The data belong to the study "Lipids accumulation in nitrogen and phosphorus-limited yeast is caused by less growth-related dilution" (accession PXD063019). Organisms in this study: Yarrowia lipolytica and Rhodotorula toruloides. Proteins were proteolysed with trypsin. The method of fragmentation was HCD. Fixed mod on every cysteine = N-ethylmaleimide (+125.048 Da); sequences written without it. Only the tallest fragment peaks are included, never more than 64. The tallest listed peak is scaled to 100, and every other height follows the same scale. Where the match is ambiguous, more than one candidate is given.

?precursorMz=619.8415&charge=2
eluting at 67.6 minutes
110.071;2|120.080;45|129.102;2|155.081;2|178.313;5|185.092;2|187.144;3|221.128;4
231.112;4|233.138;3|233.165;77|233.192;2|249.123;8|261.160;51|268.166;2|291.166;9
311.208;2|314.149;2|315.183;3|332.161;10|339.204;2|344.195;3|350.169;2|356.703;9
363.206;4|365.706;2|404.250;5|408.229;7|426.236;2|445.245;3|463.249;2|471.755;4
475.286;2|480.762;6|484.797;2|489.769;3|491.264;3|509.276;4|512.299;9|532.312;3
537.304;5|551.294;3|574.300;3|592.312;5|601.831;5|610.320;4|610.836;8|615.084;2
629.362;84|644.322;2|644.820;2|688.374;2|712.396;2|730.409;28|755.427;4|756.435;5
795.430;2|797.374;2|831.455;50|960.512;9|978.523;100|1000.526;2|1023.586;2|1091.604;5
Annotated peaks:
291.166: y3 +SGK
404.250: y4 +I
475.286: y5 +A
532.312: y6 +G
629.362: y7 +P
315.183: y7^2
730.409: y8 +T
365.706: y8^2
831.455: y9 +T
978.523: y10 +F
489.769: y10^2
1091.604: y11 +L
261.160: b2 +FL
408.229: b3 +F
509.276: b4 +T
610.320: b5 +T
129.102: y1-H2O
712.396: y8-H2O
356.703: y8-H2O^2
960.512: y10-H2O
480.762: y10-H2O^2
537.304: y11-H2O^2
491.264: b4-H2O
592.312: b5-H2O
233.165: a2
610.836: parent-H2O^2
155.081: int. PG
221.128: int. FT-CO
231.112: int. FT-H2O
249.123: int. FT
332.161: int. FTT-H2O
339.204: int. PGAI
350.169: int. FTT
426.236: int. PGAIS
120.080: imm. F
First choice: FLFTTPGAISGK
Match confidence: very high
Molecular formula: C59H91N13O16 | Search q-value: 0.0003 | Observed mass: 1237.668 Da